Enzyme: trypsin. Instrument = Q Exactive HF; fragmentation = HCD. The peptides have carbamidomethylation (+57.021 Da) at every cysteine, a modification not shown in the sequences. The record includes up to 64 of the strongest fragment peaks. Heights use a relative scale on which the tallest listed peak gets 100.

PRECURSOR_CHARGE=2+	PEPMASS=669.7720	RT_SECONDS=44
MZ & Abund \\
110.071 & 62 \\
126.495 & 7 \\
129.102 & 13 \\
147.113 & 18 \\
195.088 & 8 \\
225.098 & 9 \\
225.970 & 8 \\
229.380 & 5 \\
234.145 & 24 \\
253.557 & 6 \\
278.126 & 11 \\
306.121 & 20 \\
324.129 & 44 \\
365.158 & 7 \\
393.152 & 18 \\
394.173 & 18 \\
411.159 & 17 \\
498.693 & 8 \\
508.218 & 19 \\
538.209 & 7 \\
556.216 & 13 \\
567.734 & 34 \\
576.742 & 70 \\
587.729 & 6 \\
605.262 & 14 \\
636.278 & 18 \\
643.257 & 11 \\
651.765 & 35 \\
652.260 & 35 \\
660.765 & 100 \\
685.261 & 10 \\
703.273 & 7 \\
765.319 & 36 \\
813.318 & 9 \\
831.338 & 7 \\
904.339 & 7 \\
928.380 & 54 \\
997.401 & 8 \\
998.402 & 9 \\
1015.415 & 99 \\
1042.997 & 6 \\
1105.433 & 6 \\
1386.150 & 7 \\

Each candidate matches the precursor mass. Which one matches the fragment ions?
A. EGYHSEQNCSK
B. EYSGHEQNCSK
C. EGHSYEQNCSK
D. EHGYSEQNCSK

Option C.

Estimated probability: 0.99
Annotation:
p-18^2: 660.765
y8: 1015.415
y9^2: 576.742
immonium H: 110.071
y7: 928.380
b3: 324.129
y6: 765.319
y9-18^2: 567.734
y2: 234.145
b3-18: 306.121
y4: 508.218
y5: 636.278
b4-18: 393.152
y1: 147.113
y3: 394.173
b4: 411.159
y1-18: 129.102
b5-18: 556.216
b6-18: 685.261
y8-17: 998.402
int HS: 225.098
b7-18: 813.318
y8-18: 997.401
int GH: 195.088
b7: 831.338
b6: 703.273